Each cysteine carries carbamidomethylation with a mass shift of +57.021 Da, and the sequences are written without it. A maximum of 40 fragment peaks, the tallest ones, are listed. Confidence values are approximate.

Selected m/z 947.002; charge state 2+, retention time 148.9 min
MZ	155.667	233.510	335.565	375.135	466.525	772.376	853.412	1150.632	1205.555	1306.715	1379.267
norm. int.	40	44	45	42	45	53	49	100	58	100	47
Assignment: DMQVLGVLLAEMVFATR [highly likely, 90%]
Theoretical neutral mass: 1891.9900 Da
Share of listed intensity explained: 47%
Backbone bonds with an ion: 4 of 16
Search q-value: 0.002
Protein: WD repeat-containing protein 81 (Wdr81, A0A9J7GD94)
Peak labels:
- y10, 1150.632
- y12, 1306.715
- y7, 853.412
- b3, 375.135

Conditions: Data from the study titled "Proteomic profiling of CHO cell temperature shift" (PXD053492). The sample is from Cricetulus griseus. Conditions of this sample: strain: CHO-K1 (monoclonal antibody producing); material: cells; medium: SFM-II; treatment: temperature shift to 31 °C. Proteins were cut into peptides with trypsin. The instrument was Orbitrap Eclipse, and the fragmentation method was HCD.